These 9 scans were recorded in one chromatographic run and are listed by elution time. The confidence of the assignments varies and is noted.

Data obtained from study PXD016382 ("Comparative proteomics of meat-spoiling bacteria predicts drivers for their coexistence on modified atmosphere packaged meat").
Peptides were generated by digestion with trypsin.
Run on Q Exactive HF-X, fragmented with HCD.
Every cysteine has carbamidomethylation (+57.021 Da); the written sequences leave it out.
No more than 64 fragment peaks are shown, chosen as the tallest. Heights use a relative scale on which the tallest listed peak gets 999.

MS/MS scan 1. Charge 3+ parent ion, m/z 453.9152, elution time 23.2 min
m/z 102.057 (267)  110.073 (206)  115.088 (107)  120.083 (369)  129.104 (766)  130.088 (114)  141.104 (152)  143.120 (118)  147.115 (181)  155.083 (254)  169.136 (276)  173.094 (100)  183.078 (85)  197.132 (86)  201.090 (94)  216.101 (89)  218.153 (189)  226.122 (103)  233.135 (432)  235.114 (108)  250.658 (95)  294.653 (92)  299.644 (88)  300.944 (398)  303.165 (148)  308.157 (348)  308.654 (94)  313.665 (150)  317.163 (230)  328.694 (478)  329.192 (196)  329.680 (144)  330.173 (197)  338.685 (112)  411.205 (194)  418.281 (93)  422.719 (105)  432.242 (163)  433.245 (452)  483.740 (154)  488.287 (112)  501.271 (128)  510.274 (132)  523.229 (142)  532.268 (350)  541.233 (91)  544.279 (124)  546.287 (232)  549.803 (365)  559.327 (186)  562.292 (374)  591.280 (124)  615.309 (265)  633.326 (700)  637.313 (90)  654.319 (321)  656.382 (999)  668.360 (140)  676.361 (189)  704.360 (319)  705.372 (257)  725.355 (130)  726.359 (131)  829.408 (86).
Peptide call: FRQNSAPANQVK
Certainty: 98%
PTMs: none; Calculated monoisotopic mass: 1358.7055 Da; Precursor error: +13.4 ppm; Species: Carnobacterium maltaromaticum; Observed mass: 1358.724 Da
Fragment matches: 120.083 imm(F) | 129.104 y1-H2O | 130.088 y1-NH3 | 147.115 y1 | 308.157 b5-H2O++ | 308.654 b5-NH3++ | 317.163 b5++ | 328.694 y6++ | 411.205 internal PANQ | 432.242 b3 | 488.287 y4 | 510.274 internal PANQV | 546.287 b4 | 559.327 y5 | 615.309 b5-H2O | 633.326 b5 | 656.382 y6 | 676.361 a6 | 704.360 b6

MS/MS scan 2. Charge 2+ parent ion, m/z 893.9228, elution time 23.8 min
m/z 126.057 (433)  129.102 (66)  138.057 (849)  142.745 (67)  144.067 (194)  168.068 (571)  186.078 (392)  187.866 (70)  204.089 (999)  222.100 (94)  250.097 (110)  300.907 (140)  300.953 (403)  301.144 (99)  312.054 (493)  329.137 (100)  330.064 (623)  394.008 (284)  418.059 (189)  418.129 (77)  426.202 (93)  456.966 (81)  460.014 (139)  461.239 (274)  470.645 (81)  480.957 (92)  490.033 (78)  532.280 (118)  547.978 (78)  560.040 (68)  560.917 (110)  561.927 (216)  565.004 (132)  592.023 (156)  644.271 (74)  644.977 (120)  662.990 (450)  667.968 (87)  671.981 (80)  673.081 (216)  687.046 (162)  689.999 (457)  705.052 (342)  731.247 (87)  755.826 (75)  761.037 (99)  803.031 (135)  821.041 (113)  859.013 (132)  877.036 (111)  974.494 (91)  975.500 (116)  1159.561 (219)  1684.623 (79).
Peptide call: no peptide assigned
Observed mass: 1785.831 Da

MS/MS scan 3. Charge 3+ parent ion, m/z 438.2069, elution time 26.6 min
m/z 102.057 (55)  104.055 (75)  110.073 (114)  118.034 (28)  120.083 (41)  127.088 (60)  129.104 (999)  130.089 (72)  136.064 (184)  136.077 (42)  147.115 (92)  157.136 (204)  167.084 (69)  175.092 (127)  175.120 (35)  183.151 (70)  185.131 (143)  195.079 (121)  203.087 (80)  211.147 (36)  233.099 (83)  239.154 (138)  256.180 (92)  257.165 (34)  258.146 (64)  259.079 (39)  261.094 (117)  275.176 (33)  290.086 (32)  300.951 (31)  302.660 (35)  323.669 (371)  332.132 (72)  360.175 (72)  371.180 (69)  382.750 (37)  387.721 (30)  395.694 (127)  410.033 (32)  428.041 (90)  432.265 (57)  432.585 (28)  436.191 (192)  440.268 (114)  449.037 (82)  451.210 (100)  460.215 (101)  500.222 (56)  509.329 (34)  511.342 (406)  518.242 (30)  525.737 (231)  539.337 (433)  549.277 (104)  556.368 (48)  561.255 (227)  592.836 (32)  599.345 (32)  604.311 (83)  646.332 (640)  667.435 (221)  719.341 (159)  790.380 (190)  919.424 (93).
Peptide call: no reliable match
Observed mass: 1311.599 Da

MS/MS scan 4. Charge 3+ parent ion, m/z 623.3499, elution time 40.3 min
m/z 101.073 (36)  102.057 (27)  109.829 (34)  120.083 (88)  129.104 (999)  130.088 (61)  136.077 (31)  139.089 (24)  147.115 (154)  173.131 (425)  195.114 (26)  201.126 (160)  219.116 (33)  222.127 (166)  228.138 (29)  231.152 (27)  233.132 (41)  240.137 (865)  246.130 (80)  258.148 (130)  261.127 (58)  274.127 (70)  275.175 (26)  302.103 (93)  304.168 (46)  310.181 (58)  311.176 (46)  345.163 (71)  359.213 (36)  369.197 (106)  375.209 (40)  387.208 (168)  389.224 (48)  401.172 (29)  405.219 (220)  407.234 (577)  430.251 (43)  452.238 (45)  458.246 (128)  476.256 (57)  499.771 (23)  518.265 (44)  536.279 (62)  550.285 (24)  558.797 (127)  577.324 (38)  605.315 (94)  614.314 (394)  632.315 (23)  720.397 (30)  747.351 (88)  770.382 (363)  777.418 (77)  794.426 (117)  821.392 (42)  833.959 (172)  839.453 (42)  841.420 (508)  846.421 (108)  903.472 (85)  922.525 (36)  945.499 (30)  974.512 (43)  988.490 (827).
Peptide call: none found
Observed mass: 1867.028 Da

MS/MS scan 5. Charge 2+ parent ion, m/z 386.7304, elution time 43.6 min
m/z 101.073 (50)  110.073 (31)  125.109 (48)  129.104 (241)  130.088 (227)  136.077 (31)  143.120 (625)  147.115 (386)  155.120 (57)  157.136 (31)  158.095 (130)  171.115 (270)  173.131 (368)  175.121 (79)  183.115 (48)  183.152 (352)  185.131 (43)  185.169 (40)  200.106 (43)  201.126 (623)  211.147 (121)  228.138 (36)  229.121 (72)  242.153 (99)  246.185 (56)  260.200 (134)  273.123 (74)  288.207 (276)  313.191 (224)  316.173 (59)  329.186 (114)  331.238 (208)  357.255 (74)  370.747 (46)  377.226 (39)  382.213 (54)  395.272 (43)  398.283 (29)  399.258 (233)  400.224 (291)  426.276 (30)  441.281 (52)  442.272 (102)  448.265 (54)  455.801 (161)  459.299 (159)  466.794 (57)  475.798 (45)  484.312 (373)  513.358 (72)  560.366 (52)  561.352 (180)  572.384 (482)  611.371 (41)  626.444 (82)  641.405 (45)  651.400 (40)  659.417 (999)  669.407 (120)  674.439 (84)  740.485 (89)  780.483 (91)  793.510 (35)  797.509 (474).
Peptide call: no reliable match
Observed mass: 771.446 Da

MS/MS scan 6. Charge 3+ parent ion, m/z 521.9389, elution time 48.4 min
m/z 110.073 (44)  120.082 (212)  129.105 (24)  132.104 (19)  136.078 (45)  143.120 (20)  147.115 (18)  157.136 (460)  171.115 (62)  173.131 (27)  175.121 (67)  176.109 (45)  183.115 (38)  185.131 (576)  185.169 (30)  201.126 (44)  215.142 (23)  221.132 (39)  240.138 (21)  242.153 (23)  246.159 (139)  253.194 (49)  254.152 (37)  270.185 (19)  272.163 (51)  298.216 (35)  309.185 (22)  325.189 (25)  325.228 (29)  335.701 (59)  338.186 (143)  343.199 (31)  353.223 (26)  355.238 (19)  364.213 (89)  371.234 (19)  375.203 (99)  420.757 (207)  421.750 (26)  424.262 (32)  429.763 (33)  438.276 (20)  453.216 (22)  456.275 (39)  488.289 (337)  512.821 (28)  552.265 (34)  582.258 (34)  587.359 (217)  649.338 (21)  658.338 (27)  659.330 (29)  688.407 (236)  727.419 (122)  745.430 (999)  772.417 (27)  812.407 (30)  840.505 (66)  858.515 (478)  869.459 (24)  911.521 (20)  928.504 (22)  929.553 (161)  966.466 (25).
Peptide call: not identified
Observed mass: 1562.795 Da

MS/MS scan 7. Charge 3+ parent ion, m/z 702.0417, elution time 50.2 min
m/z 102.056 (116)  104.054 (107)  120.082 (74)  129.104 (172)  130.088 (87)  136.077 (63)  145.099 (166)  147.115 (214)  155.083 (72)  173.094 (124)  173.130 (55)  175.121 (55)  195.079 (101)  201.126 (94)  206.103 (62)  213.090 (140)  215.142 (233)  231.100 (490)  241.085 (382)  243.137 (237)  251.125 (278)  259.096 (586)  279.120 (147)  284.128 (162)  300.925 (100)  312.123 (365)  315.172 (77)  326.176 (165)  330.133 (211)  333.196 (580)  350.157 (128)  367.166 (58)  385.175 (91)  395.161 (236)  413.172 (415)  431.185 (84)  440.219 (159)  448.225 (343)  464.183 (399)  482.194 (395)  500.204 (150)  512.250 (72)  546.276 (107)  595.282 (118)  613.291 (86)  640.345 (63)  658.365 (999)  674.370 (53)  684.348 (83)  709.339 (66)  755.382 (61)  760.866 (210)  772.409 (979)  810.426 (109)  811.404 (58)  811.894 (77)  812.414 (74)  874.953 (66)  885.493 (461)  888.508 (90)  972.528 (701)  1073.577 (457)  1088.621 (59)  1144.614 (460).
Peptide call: ELIETDSDLTVTLKPNMGK
Certainty: 90%
PTMs: none; Calculated monoisotopic mass: 2103.0769 Da; Precursor error: +12.5 ppm; Species: Carnobacterium maltaromaticum; Observed mass: 2103.103 Da
Fragment matches: 102.056 a1 | 104.054 imm(M) | 129.104 y1-H2O | 130.088 y1-NH3 | 147.115 y1 | 215.142 a2 | 243.137 b2 | 546.276 y5 | 674.370 y6 | 810.426 y15++ | 874.953 y16++ | 888.508 y8 | 1088.621 y10
Apparently also in the isolation window: EEATSINPIDWK [z=2] - 259.096 b2 | 330.133 b3 | 333.196 y2 | 431.185 b4 | 448.225 y3 | 658.365 y5 | 772.409 y6 | 885.493 y7 | 972.528 y8 | 1073.577 y9 | 1144.614 y10

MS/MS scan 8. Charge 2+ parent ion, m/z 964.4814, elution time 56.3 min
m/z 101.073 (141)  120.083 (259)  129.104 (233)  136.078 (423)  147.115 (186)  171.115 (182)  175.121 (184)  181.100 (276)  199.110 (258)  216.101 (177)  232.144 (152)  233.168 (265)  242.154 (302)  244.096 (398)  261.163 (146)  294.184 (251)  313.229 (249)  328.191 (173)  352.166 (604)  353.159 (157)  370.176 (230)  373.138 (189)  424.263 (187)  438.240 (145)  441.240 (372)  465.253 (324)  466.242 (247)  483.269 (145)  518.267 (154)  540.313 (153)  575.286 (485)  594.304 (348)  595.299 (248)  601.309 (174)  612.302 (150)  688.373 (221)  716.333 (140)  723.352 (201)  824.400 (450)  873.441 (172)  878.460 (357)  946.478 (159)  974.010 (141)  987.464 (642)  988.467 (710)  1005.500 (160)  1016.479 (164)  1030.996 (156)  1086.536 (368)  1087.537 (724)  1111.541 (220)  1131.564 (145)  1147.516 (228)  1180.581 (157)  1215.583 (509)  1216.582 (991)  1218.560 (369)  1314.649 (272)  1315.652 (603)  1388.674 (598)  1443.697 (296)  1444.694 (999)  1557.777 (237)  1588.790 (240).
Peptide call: unassigned
Observed mass: 1926.948 Da

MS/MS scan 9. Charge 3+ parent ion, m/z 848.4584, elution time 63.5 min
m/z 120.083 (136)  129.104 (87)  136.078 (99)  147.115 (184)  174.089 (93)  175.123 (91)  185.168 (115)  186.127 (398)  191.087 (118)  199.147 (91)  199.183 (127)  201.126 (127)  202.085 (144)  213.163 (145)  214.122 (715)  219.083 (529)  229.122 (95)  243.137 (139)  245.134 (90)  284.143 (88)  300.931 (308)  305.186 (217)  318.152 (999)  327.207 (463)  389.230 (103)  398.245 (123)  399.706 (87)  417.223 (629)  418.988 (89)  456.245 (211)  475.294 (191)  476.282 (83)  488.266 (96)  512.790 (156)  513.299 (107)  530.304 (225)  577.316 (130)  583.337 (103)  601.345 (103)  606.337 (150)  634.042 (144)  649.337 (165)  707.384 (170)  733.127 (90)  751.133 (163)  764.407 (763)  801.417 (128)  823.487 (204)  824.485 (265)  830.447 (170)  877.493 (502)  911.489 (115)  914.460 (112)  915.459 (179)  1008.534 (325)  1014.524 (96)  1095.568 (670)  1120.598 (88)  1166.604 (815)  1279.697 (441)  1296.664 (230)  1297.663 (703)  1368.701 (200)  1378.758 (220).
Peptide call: unassigned
Observed mass: 2542.353 Da